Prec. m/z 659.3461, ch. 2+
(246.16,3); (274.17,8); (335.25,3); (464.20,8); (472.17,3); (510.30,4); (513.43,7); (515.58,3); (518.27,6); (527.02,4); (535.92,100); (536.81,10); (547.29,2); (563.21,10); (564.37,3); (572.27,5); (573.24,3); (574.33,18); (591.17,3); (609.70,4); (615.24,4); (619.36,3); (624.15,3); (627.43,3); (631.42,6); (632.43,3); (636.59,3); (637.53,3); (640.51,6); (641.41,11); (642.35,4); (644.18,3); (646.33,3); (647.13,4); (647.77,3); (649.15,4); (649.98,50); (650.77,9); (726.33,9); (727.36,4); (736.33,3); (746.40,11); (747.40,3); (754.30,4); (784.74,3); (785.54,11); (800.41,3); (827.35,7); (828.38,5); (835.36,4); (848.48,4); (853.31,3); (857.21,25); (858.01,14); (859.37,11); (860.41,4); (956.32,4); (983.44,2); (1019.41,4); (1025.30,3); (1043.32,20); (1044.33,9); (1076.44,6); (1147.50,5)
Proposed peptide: VAAGC[+57.0215]LDINASVK
Conf.: secure
Theoretical neutral mass: 1316.6758 Da; Matched intensity: 27%; Backbone bonds with an ion: 8 of 12; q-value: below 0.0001; Neutral mass: 1316.678 Da; Order not shown by the fragments: V1-A2, N9-S11, V12-K13
Peak assignments: {"246.16": "y_2", "518.27": "y_5", "631.42": "y_6", "746.40": "y_7", "859.37": "y_8", "1019.41": "y_9", "510.30": "y_9^2", "1076.44": "y_10", "1147.50": "y_11", "574.33": "y_11^2", "572.27": "b_6", "800.41": "b_8", "649.98": "parent-H2O^2", "747.40": "y_7 13C", "860.41": "y_8 13C"}

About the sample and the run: Sample source (organism): Magallana gigas. Conditions of this sample: material: gill mitochondria; extract: phosphoprotein-enriched mitochondrial proteins. Digestion: trypsin. Fragment m/z values are accurate only to about 0.5.